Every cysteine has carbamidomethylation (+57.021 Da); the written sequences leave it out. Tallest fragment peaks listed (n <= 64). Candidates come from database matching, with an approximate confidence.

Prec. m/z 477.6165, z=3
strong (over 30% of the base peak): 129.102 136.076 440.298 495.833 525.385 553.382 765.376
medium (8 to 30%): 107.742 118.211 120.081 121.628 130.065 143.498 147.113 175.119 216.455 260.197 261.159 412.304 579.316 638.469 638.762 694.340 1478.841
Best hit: RVAILIADGFDLK
Est. probability: 0.99
Formula: C66H111N17O18; Theoretical neutral mass: 1429.8293 Da; Error: -1.1 ppm; Explained intensity: 57%; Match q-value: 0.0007; Protein: Catalase (ASPBRDRAFT_35995, A0A1L9UYS1); Location: 545-557; Precursor neutral mass: 1429.828 Da
Peak labels: 553.38 b5+, 440.30 b4+, 525.39 a5+, 765.38 y7+, 129.10 y1-H2O+, 120.08 b2-NH3++, 412.30 a4+, 579.32 y5+, 147.11 y1+, 694.34 y6+, 260.20 y2+

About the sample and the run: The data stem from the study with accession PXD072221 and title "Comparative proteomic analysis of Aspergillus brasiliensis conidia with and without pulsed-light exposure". The sample was obtained from Aspergillus brasiliensis CBS 101740. Experimental condition: strain: CBS 101740; material: conidia; treatment: pulsed light; dose: 1.24 J/cm2. Proteins were digested with trypsin. Instrument | Q Exactive HF.